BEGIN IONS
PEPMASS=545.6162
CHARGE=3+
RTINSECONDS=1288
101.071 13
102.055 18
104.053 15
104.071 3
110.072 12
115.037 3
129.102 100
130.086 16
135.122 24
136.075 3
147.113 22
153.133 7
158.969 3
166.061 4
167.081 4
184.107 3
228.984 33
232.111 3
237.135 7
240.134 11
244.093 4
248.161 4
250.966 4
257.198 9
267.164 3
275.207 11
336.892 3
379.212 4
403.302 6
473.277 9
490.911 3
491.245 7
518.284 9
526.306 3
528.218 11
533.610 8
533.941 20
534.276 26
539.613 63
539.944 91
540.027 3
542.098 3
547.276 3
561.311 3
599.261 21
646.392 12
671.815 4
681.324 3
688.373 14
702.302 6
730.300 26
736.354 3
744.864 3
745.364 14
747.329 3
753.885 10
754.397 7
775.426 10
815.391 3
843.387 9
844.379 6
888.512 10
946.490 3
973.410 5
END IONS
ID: QMERAMLENEKKK, probability 99%
Modified residues: none | Chemical formula: C67H119N21O22S2 | Cleavages seen: 8 of 12 | Protein: Moesin (MSN, P26038) | Neutral mass: 1633.827 Da | Stretches of unproven order: E3-M6, N9-E10
Peak annotations:
101.071	a1
102.055	immonium E
104.053	immonium M
129.102	y1-H2O
130.086	y1-NH3
147.113	y1
232.111	a2
244.093	EN internal
257.198	y2-H2O
275.207	y2
379.212	y6-H2O²⁺
403.302	y3
528.218	b4-NH3
539.613	p-H2O³⁺
539.944	p-NH3³⁺
599.261	b5-NH3
646.392	y5
671.815	b11-H2O²⁺
688.373	y11²⁺
730.300	b6-NH3
736.354	b12-NH3²⁺
744.864	b12²⁺
745.364	y12-NH3²⁺
747.329	b6
753.885	y12²⁺
775.426	y6
843.387	b7-NH3
888.512	y7

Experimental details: Organism of origin: Homo sapiens. The digestion used trypsin. Tandem mass spectra were obtained by HCD.